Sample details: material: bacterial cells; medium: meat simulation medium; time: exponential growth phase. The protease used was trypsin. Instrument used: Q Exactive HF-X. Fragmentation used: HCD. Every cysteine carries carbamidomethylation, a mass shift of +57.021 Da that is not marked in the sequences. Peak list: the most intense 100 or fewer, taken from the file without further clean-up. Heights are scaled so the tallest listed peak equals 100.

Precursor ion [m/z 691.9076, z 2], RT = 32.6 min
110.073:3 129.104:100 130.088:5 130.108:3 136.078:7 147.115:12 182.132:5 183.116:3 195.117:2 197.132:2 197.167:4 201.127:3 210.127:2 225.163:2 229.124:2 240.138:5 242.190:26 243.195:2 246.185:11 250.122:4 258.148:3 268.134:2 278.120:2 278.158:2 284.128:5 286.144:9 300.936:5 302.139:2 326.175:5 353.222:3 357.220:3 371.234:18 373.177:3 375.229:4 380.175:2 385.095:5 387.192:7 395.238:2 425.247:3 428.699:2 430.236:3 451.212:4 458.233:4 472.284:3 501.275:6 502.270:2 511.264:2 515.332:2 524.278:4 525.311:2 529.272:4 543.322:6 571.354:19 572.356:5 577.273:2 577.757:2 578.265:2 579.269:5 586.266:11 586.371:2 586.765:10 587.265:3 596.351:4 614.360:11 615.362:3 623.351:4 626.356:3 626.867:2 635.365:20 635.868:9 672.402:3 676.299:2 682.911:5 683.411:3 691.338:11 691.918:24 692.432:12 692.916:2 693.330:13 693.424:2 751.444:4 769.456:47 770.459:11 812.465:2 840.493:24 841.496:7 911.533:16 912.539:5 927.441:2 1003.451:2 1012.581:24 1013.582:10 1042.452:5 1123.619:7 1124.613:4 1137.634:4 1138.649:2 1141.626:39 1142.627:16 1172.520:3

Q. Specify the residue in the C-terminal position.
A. Lysine [K].

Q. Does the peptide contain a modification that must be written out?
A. None to report.

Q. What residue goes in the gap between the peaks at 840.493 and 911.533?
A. The residue matching the gap of 71.040 is alanine (A), residue mass 71.037.

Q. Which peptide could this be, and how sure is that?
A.
1. IKETAAPTPVEVK [99%]

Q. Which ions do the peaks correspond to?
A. {"129.104": "y1-18", "130.088": "y1-17", "130.108": "y1-18 iso1", "147.115": "y1", "197.132": "internal PV", "201.127": "internal VE-28", "225.163": "b2-17", "229.124": "internal VE", "240.138": "internal AAP", "242.190": "b2", "243.195": "b2 iso1", "246.185": "y2", "258.148": "internal KE", "284.128": "internal ETA-18", "302.139": "internal ETA", "326.175": "internal PVE", "353.222": "b3-18", "357.220": "y3-18", "371.234": "b3", "373.177": "internal ETAA", "375.229": "y3", "425.247": "internal PVEV", "430.236": "internal KETA", "472.284": "b4", "524.278": "internal PTPVE", "525.311": "b5-18", "543.322": "b5", "571.354": "y5", "572.356": "y5 iso1", "596.351": "b6-18", "614.360": "b6", "615.362": "b6 iso1", "623.351": "internal PTPVEV", "626.356": "y12-18^2", "635.365": "y12^2", "635.868": "y12^2 iso1", "672.402": "y6", "751.444": "y7-18", "769.456": "y7", "770.459": "y7 iso1", "812.465": "b8", "840.493": "y8", "841.496": "y8 iso1", "911.533": "y9", "912.539": "y9 iso1", "1012.581": "y10", "1013.582": "y10 iso1", "1123.619": "y11-18", "1124.613": "y11-18 iso1", "1137.634": "b11", "1141.626": "y11", "1142.627": "y11 iso1"}

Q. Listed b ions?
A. b2, b3, b4, b5, b6, b8 and b11.

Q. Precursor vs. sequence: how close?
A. m/z calculated: 691.8981. Resulting error: +13.7 ppm.